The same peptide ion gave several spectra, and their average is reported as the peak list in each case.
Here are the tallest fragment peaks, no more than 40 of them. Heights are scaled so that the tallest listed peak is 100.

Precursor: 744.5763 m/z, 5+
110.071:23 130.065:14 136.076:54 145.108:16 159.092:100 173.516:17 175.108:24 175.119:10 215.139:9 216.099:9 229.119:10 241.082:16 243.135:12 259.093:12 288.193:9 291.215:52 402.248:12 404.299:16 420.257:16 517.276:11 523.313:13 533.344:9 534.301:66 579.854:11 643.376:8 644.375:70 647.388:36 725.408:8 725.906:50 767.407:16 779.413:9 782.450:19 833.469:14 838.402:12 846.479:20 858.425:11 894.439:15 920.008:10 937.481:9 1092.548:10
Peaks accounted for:
291.215 → y1 +K(+144.10)
420.257 → y2 +E
534.301 → y3 +N
647.388 → y4 +I
833.469 → y5 +W
517.276 → y7++ +EA
523.313 → b7++
579.854 → b8++ +L
644.375 → b9++ +E
725.906 → b10++ +Y
782.450 → b11++ +L
846.479 → b12++ +Q
920.008 → b13++ +F
402.248 → y2-H2O
215.139 → internal LE-CO
241.082 → internal EE-H2O
243.135 → internal LE
259.093 → internal EE
136.076 → Imm-Y
159.092 → Imm-W
145.108 → whole tag
Proposed sequence: (+144.10)-GLK(+144.10)LEESLEYLQFM(+15.99)QNAEEEEAWINEK(+144.10), fairly confident, 85%; alternatively (+144.10)-GLK(+144.10)LEESLEYLQFMQNAEEEEAW(+15.99)INEK(+144.10), doubtful, 15%
Mods: an iTRAQ 4-plex tag on the N-terminus, an iTRAQ 4-plex tag on K3, oxidation on M14 and an iTRAQ 4-plex tag on K27; Molecular formula: C157[13C]9H256N37[15N]3O54S; Theoretical neutral mass: 3717.8449 Da; Matched intensity: 72%; Bonds covered: 13 of 26; Stretches of unproven order: G1-S7, M14-E20, E21-A22

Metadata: Origin (species): Plasmodium falciparum. The experiment used HCD for fragmentation.